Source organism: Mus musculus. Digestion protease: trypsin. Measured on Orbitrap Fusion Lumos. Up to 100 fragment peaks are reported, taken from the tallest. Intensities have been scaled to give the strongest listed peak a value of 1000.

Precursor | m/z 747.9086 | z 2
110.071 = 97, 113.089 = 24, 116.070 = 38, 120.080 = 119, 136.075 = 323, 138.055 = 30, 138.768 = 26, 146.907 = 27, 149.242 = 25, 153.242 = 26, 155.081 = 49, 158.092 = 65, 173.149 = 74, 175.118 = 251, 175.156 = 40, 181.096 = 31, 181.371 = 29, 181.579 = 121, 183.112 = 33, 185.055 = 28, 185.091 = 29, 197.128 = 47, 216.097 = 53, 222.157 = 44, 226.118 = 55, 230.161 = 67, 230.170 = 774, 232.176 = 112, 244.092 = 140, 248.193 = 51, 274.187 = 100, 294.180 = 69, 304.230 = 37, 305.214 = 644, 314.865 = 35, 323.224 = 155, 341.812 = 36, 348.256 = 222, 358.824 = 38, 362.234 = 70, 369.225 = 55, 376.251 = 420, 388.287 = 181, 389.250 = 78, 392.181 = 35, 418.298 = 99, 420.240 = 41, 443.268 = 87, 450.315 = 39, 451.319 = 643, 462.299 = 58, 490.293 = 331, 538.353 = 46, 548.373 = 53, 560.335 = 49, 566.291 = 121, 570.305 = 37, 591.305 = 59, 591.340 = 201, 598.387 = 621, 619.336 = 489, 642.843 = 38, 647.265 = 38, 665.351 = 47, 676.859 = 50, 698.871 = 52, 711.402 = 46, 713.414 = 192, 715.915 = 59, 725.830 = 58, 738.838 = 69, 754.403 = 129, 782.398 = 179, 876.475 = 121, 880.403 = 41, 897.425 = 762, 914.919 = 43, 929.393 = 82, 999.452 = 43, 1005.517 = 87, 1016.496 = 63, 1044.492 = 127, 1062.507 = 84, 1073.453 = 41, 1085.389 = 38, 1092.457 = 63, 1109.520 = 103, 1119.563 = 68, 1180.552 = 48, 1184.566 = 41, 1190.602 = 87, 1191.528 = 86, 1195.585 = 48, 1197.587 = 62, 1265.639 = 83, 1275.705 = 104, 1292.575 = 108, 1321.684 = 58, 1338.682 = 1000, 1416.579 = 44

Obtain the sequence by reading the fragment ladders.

The 2+ precursor at m/z 747.9086 corresponds to a neutral mass of 1493.803 Da.

The y ions, taken from the C-terminus, build up from water plus a proton (19.018):
y1 451.319: +432.301 = K(+304.21)
y2 598.387: +147.068 = F
y3 713.414: +115.027 = D
y4 876.475: +163.061 = Y
y5 1005.517: +129.042 = E
y6 1119.563: +114.046 = N
The gap from the last y ion to the whole peptide (MH+) is 375.25, which corresponds to A with the terminal +304.21

Take a proton (1.007) as the start and read the b series from the N-terminus:
b1 376.251: +375.244 = A with the terminal +304.21
b2 490.293: +114.042 = N
b3 619.336: +129.043 = E
b4 782.398: +163.062 = Y
b5 897.425: +115.027 = D
b6 1044.492: +147.067 = F
Gap from the last b ion to MH+ - H2O: 432.31 = K(+304.21)

The peptide that matches is (+304.21)-ANEYDFK(+304.21), with a calculated mass of 1493.801 Da.

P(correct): 0.99
Assignments: 120.08 (immonium F), 136.08 (immonium Y), 216.10 (internal-NE-CO), 244.09 (internal-NE), 305.21 (whole tag), 348.26 (a1), 376.25 (b1), 451.32 (y1), 462.30 (a2), 490.29 (b2), 591.34 (a3), 598.39 (y2), 619.34 (b3), 713.41 (y3), 754.40 (a4), 782.40 (b4), 876.48 (y4), 880.40 (b5-NH3), 897.43 (b5), 1005.52 (y5), 1016.50 (a6), 1044.49 (b6), 1119.56 (y6)